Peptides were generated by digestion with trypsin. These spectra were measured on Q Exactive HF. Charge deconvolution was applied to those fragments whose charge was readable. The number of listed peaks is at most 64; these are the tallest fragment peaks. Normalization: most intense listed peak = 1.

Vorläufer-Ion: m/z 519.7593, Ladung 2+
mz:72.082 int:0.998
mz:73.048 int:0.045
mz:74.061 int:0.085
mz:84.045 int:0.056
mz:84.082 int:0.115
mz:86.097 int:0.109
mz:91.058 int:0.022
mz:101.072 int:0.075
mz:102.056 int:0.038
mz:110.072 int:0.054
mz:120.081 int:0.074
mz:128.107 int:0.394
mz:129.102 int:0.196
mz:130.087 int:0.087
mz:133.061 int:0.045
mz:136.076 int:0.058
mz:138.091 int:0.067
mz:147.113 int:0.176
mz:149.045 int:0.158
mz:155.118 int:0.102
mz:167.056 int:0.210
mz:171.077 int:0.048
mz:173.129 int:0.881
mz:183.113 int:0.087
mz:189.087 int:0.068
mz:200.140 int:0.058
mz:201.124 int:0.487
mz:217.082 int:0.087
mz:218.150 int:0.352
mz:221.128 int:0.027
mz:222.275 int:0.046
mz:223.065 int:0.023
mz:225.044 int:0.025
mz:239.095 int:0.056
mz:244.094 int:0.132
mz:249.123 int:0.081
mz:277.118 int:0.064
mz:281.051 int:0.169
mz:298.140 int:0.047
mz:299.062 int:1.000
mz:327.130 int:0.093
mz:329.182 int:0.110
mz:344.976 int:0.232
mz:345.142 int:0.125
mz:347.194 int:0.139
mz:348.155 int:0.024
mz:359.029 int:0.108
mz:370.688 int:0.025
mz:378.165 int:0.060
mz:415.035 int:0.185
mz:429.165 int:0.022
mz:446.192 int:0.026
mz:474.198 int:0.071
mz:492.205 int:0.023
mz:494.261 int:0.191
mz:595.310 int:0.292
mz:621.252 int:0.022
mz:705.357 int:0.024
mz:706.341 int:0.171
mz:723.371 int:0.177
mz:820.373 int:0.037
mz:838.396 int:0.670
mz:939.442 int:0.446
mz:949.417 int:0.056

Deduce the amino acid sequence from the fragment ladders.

Charge 2+ and m/z 519.7593 put the neutral mass of the precursor at 1037.504 Da.

The y-ion series, read from the C-terminus, with a start of 19.018 (water plus a proton):
y1 147.113: +128.095 = K
y2 218.150: +71.037 = A
y3 347.194: +129.044 = E
y4 494.261: +147.067 = F
y5 595.310: +101.049 = T
y6 723.371: +128.061 = Q
y7 838.396: +115.025 = D
y8 939.442: +101.046 = T
How far from the last y ion to MH+? 99.07 = V

This spectrum was matched to VTDQTFEAK, which has a computed mass of 1037.503 Da.

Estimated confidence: 99%
Fragment ions: {"72.082": "immonium V", "74.061": "immonium T", "84.045": "immonium E-H2O", "84.082": "immonium K-NH3", "101.072": "immonium Q", "102.056": "immonium E", "120.081": "immonium F", "129.102": "y1-H2O", "130.087": "y1-NH3", "147.113": "y1", "173.129": "a2", "183.113": "b2-H2O", "189.087": "TD-CO internal", "200.140": "y2-H2O", "201.124": "b2", "217.082": "TD internal", "218.150": "y2", "221.128": "TF-CO internal", "244.094": "DQ internal", "249.123": "TF internal", "277.118": "FE internal", "298.140": "b3-H2O", "327.130": "TDQ-H2O internal", "329.182": "y3-H2O", "345.142": "TDQ internal", "347.194": "y3", "348.155": "FEA internal", "378.165": "TFE internal", "446.192": "TDQT internal", "494.261": "y4", "595.310": "y5", "705.357": "y6-H2O", "706.341": "y6-NH3", "723.371": "y6", "838.396": "y7", "939.442": "y8"}